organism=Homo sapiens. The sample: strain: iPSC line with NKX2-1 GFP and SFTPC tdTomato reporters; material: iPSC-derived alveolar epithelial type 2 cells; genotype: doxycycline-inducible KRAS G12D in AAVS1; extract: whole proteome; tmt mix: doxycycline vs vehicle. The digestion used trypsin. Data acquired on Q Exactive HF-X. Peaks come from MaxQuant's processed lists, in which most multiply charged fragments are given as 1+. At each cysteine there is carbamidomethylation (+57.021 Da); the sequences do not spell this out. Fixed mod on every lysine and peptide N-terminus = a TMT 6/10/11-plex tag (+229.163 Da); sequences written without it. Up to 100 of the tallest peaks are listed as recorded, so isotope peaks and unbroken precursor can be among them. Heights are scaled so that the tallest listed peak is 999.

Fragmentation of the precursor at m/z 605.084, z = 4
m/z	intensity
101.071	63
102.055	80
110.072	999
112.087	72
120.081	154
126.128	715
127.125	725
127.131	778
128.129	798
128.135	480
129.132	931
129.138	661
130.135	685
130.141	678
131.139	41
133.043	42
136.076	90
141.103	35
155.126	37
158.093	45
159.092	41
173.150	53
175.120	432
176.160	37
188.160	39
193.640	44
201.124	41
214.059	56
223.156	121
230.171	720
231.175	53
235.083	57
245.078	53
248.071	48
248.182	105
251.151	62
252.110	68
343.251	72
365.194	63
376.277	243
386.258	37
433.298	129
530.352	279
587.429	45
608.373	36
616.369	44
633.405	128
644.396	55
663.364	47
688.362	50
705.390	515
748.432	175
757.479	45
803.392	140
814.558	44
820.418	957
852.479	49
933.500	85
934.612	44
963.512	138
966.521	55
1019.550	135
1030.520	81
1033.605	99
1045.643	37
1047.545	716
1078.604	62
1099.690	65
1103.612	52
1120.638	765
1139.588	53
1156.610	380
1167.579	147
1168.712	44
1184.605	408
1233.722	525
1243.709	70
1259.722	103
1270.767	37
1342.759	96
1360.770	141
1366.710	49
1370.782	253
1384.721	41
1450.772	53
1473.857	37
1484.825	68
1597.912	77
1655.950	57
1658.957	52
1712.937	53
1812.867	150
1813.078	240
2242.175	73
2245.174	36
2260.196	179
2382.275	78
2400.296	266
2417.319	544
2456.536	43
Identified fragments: E immonium at 102.06, H immonium at 110.07, R-NH3 immonium at 112.09, F immonium at 120.08, tag reporter at 126.13, tag reporter at 127.13, tag reporter at 127.13, tag reporter at 128.13, tag reporter at 128.14, tag reporter at 129.13, tag reporter at 129.14, tag reporter at 130.14, tag reporter at 130.14, tag reporter at 131.14, C(cam) immonium at 133.04, y1-NH3 at 158.09, y1 at 175.12, b1(2+) at 193.64, internal-IS at 201.12, internal-HI-CO at 223.16, tag ion at 230.17, tag ion+i at 231.18, internal-SC at 248.07, internal-HI at 251.15, internal-NH at 252.11, internal-LNH at 365.19, y3-NH3 at 644.40, b4-NH3 at 688.36, b4 at 705.39, y4-NH3 at 757.48, b5-NH3 at 803.39, b5 at 820.42, b6 at 933.50, a7 at 1019.55, b7-NH3 at 1030.52, y6 at 1033.61, b7 at 1047.55, y7-NH3 at 1103.61, y7 at 1120.64, a8 at 1156.61, b8-NH3 at 1167.58, b8 at 1184.61, y8 at 1233.72, b10-H2O at 1366.71, y9 at 1370.78, b10 at 1384.72, y10 at 1484.83, y11 at 1597.91, y12 at 1712.94, precursor at 2417.32
Leading candidate: RFGDDLNHISCVIKER [almost certain]
Modified residues: only the fixed ones
Molecular formula: C99[13C]8H175N29[15N]2O30S
Intensity explained: 79%
Bond coverage: 9 of 15
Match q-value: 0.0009
Neutral mass: 2416.307 Da
Residues whose order the peaks leave open: F2-D4, C11-E15